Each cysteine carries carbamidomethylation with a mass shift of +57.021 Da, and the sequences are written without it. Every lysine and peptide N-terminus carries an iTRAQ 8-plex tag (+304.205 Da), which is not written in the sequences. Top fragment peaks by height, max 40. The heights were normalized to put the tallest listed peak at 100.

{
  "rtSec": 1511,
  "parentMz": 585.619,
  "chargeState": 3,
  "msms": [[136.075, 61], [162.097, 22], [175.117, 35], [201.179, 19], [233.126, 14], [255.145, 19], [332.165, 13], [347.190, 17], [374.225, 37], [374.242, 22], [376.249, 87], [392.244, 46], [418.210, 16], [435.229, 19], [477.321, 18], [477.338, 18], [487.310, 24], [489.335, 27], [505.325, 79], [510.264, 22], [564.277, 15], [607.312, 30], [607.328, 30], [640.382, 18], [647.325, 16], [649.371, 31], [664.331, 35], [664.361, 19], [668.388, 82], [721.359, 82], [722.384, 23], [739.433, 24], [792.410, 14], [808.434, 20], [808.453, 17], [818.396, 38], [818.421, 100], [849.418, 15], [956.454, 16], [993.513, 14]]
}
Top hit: AICQEGEVEYPR
Est. probability: 99%
Competing matches: none close
Modifications: only the fixed ones | Molecular formula: C68[13C]7H119N20[15N]O25S | Theoretical neutral mass: 1753.8612 Da | Cleavages seen: 7 of 11 | Precursor neutral mass: 1753.835 Da
Labelled peaks: b1+ 376.249, imm. Y 136.075, y1+ 175.117, b3+ 649.371, b2+ 489.335, y3+ 435.229, y2-NH3+ 255.145, y3-NH3+ 418.210, y4+ 564.277, y7+ 849.418

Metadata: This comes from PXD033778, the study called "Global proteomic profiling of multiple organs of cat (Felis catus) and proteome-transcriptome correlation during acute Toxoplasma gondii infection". The sample was prepared from Felis catus. Recorded for this sample: time: 7 days post-infection. Peptides were generated by digestion with trypsin. Instrument = TripleTOF 5600.